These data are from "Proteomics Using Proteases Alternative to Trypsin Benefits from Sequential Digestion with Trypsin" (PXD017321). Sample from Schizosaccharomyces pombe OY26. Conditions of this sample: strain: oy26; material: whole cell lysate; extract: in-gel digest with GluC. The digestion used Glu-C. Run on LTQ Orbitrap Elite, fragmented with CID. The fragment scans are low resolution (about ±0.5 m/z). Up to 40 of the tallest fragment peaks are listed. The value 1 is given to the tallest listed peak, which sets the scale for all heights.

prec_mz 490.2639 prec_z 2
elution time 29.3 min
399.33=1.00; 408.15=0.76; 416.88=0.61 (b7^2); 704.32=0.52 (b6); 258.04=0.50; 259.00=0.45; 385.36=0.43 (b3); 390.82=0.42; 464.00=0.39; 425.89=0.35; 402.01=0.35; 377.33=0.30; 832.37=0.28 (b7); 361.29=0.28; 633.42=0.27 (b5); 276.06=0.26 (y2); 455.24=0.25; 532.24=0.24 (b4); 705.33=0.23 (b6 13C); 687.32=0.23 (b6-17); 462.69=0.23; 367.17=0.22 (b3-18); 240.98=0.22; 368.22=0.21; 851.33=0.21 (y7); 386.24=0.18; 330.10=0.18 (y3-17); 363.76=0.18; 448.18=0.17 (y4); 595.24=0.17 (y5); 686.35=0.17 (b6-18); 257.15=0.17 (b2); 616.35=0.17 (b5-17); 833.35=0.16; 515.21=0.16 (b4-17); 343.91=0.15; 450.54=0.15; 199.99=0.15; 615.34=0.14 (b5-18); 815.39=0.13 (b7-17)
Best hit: KKQFTAQE (99%)
Modified residues: none; Elemental formula: C43H70N12O14; Backbone bonds with an ion: 7 of 7; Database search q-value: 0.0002; Organism: Schizosaccharomyces pombe; Neutral mass: 978.513 Da